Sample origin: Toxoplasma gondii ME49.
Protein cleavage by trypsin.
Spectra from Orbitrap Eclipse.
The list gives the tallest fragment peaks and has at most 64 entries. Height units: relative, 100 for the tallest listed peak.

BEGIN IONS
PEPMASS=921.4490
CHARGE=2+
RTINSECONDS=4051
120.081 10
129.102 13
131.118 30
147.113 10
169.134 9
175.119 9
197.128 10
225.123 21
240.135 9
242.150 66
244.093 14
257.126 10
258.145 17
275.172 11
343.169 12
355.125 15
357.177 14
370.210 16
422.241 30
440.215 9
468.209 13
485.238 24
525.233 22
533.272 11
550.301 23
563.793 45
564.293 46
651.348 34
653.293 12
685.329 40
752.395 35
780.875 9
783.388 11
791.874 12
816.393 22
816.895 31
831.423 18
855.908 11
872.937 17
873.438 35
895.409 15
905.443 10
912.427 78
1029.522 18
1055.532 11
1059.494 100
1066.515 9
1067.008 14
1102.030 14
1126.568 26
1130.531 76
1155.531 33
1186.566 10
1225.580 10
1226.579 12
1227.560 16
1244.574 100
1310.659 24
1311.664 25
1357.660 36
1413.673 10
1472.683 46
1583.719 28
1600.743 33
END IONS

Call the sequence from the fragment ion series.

For precursor m/z 921.4490 and charge 2+: neutral mass 1840.883 Da.

From the C-terminus, the y series, with water plus one proton (19.018) as its origin:
y1 147.113: +128.095 = K
y2 275.172: +128.059 = Q
y3 422.241: +147.069 = F
y4 550.301: +128.060 = Q
y5 651.348: +101.047 = T
y6 752.395: +101.047 = T
y7 912.427: +160.032 = C(+57.02)
y8 1059.494: +147.067 = F
y9 1130.531: +71.037 = A
y10 1244.574: +114.043 = N
y11 1357.660: +113.086 = L/I
y12 1472.683: +115.023 = D
y13 1600.743: +128.060 = Q
From the last y ion up to MH+: 241.15 = a gap, perhaps L/I + Q

We read the b series from the N-terminus, starting from a proton (1.007):
b2 242.150: +241.143 = a gap, perhaps L/I + Q
b3 370.210: +128.060 = Q
b4 485.238: +115.028 = D

Sequence with mass gaps: (241.143 Da)QDLNAFC(+57.02)TTQFQK. Leu and Ile weigh the same, so both are written L.

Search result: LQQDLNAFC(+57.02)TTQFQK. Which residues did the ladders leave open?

241.143: LQ, 241.143 by calculation
Total: 1840.878 Da calculated, 1840.883 Da from the precursor.

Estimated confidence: firm, 99%
Peak labels: 1244.574 = y10, 1059.494 = y8, 912.427 = y7, 1130.531 = y9, 242.150 = b2, 1472.683 = y12, 1357.660 = y11, 752.395 = y6, 651.348 = y5, 1600.743 = y13, 422.241 = y3, 1583.719 = y13-NH3, 485.238 = b4, 550.301 = y4, 225.123 = b2-NH3, 258.145 = y2-NH3, 370.210 = b3, 357.177 = QDL internal, 244.093 = QD internal, 468.209 = b4-NH3, 129.102 = y1-H2O, 791.874 = y13-H2O 2+, 855.908 = y14-H2O 2+, 533.272 = y4-NH3, 275.172 = y2, 120.081 = immonium F, 147.113 = y1, 257.126 = QQ internal